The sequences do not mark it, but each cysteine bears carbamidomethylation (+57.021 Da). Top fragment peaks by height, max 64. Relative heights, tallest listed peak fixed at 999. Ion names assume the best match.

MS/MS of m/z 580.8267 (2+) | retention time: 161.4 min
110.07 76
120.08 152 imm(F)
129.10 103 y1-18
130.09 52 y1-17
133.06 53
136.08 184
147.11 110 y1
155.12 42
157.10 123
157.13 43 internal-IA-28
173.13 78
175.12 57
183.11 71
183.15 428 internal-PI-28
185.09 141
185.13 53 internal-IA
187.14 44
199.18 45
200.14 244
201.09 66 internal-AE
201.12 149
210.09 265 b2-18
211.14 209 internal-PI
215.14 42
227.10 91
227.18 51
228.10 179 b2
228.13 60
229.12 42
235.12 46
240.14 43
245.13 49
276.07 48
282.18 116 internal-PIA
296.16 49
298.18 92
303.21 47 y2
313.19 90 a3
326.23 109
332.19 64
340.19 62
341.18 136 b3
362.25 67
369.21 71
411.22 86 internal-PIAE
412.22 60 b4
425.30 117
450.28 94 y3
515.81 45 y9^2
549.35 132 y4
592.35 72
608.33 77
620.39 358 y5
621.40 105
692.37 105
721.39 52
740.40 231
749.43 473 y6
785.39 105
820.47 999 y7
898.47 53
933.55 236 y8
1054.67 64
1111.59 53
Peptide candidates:
#1 (carb)-SPIAEAVFRK	99%
Modified residues: carbamylation on the N-terminus; Calculated monoisotopic mass: 1159.6350 Da; Protein's organism: Homo sapiens; Order taken from the database: none

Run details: The sample derives from Homo sapiens. Sample conditions: strain: HEK293T; material: cells; method: Q Exactive, data-dependent MS/MS. The enzyme used for digestion was trypsin. Dissociation method: HCD.